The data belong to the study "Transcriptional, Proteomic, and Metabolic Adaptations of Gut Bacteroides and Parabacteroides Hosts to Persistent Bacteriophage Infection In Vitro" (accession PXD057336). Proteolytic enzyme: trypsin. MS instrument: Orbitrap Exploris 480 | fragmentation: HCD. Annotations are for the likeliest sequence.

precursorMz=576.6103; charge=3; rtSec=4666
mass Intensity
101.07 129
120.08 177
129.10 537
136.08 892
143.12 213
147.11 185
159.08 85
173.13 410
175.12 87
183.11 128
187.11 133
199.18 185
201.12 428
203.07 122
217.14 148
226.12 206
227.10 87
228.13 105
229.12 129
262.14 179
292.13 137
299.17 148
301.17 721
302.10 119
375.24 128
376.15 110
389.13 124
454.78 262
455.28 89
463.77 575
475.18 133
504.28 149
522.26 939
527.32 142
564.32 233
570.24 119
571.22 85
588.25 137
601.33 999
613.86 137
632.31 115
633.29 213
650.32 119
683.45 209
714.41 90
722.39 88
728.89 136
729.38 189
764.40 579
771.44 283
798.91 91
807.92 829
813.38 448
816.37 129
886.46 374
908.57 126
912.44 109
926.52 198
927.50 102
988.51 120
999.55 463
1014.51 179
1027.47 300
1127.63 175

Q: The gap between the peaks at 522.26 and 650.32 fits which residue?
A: The distance between the peaks is 128.06, which fits the residue mass of glutamine (Q), 128.06.

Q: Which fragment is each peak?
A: 101.07 Q immonium; 129.10 y1-H2O; 136.08 Y immonium; 147.11 y1; 203.07 b2; 262.14 y2; 376.15 PYD internal; 475.18 b5; 522.26 y4; 570.24 b6-H2O; 588.25 b6; 632.31 y5-H2O; 633.29 y5-NH3; 650.32 y5; 813.38 y6; 816.37 b8; 912.44 y7; 1027.47 y8

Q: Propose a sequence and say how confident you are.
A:
1) SDANSLIDVYQPYDK (high)
Likely co-fragmented peptide: LSADDVKLDGLPEISR, charge 3, m/z 576.64; its peaks: 175.12 y1; 201.12 b2; 375.24 y3; 504.28 y4; 601.33 y5; 714.41 y6; 729.38 b7; 771.44 y7; 886.46 y8; 999.55 y9; 1014.51 b10